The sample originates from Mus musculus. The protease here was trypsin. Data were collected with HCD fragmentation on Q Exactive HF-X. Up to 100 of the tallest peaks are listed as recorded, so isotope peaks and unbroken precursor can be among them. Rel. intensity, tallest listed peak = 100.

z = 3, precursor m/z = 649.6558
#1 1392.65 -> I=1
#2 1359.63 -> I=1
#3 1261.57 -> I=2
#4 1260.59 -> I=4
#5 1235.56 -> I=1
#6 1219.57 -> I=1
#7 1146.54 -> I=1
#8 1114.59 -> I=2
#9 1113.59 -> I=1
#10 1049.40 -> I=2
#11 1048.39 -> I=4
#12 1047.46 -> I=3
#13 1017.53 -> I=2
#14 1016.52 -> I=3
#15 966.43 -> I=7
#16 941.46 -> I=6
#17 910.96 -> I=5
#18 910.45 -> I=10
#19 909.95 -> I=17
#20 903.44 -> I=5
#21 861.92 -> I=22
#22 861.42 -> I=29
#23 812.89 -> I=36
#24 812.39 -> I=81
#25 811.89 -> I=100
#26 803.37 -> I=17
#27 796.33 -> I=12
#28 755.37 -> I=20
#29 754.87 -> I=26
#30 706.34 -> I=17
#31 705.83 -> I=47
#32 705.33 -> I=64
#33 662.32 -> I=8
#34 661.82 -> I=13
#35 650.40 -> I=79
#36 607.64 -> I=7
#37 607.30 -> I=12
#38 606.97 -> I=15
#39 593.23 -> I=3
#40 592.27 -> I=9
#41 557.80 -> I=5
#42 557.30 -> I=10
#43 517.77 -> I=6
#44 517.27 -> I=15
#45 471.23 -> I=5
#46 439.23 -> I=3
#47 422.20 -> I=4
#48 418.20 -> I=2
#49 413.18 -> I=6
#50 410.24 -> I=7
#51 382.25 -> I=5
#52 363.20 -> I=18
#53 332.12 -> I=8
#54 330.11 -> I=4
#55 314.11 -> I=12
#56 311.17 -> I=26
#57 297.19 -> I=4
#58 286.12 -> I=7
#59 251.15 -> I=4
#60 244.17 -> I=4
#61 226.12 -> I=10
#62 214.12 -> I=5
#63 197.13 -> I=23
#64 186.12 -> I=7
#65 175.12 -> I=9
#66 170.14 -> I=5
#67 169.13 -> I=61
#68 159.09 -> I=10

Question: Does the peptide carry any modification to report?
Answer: Modifications to report: none.

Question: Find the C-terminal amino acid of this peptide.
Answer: That is arginine (R).

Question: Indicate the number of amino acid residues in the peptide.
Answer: Length: 19 residues.

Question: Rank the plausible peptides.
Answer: GAPVNVSSSDLTGRQDTSR, probability 0.99

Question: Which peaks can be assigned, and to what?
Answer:
* 811.89 = y15²⁺
* 812.39 = y15²⁺ iso1
* 705.33 = y13²⁺
* 169.13 = PV-CO internal
* 705.83 = y13²⁺ iso1
* 812.89 = y15²⁺ iso2
* 861.42 = y16²⁺
* 754.87 = y14²⁺
* 311.17 = PVN internal
* 197.13 = PV internal
* 861.92 = y16²⁺ iso1
* 755.37 = y14²⁺ iso1
* 363.20 = y3
* 803.37 = y15-NH3²⁺
* 706.34 = y13²⁺ iso2
* 909.95 = y17²⁺
* 517.27 = y9²⁺
* 606.97 = y17³⁺
* 661.82 = y12²⁺
* 607.30 = y17³⁺ iso1
* 226.12 = b3
* 910.45 = y17²⁺ iso1
* 175.12 = y1
* 662.32 = y12²⁺ iso1
* 186.12 = VN-CO internal
* 607.64 = y17³⁺ iso2
* 410.24 = PVNV internal
* 517.77 = y9²⁺ iso1
* 214.12 = VN internal
* 170.14 = PV-CO internal iso1
* 910.96 = y17²⁺ iso2
* 422.20 = b5-NH3
* 439.23 = b5